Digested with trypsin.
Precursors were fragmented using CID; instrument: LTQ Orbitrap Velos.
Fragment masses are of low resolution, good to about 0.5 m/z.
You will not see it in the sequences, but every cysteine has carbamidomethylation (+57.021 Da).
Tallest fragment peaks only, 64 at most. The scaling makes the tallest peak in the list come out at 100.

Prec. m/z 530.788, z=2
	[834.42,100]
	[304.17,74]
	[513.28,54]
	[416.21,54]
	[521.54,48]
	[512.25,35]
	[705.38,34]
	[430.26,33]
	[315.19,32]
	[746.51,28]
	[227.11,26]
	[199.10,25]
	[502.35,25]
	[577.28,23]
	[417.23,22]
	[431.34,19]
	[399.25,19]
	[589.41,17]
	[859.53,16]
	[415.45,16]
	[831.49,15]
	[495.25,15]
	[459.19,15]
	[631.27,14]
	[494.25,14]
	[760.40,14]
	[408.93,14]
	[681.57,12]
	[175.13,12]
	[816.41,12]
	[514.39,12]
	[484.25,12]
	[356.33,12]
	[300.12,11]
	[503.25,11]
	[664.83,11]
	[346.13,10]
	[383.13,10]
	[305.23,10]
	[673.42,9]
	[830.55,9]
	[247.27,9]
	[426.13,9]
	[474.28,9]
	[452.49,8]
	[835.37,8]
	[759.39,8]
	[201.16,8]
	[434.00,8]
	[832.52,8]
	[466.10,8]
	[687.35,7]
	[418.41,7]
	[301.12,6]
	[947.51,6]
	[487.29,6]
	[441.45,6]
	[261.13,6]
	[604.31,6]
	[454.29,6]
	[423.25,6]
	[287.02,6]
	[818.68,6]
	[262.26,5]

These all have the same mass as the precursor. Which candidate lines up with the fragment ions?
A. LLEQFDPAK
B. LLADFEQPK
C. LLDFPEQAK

LLEQFDPAK (A). Match counts for b and y ions: 13 for A, 5 for B and 7 for C.

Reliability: 0.99
Peak identities:
199.10 → a2
201.16 → y2-NH3
227.11 → b2
315.19 → y3
356.33 → b3
430.26 → y4
474.28 → y8++
484.25 → b4
521.54 → precursor-H2O++
577.28 → y5
631.27 → b5
687.35 → y6-H2O
705.38 → y6
746.51 → b6
816.41 → y7-H2O
834.42 → y7
835.37 → y7 13C
947.51 → y8